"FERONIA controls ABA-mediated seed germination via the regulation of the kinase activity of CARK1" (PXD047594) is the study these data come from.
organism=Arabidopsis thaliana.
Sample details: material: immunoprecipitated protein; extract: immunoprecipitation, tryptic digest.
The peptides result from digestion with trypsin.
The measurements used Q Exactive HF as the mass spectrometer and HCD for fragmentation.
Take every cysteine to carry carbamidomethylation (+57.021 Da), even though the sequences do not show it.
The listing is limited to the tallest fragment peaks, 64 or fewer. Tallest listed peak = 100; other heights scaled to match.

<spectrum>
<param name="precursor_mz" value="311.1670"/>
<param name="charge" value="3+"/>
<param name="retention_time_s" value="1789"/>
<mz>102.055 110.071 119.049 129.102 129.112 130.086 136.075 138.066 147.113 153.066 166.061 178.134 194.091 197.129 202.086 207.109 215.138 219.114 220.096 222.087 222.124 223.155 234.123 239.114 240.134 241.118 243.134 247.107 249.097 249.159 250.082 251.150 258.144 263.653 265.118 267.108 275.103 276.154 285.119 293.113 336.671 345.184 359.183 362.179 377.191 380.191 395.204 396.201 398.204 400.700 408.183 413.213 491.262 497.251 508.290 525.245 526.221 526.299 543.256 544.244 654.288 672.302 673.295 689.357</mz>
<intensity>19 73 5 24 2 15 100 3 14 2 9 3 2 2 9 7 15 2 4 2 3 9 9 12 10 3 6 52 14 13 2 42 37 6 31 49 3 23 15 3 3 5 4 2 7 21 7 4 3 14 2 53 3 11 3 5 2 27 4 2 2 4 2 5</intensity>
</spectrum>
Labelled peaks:
147.113 y1
276.154 y2
413.213 y3
207.109 y3 2+
526.299 y4
263.653 y4 2+
689.357 y5
345.184 y5 2+
243.134 b2
129.102 y1-H2O
130.086 y1-NH3
258.144 y2-H2O
395.204 y3-H2O
508.290 y4-H2O
336.671 y5-NH3 2+
400.700 y6-H2O 2+
215.138 a2
223.155 LH-CO internal
239.114 HE-CO internal
249.097 HE-H2O internal
251.150 LH internal
265.118 EY-CO internal
267.108 HE internal
275.103 EY-H2O internal
293.113 EY internal
362.179 LHE-H2O internal
380.191 LHE internal
543.256 EYLH internal
102.055 immonium E
110.071 immonium H
136.075 immonium Y
Top candidate: LEYLHEK
Estimated confidence: very strong, 99%
Modified residues: none; Molecular formula: C43H66N10O13; Calculated mass: 930.4811 Da; Cleavages seen: 5 of 6; Peptide ends: one end was not made by the enzyme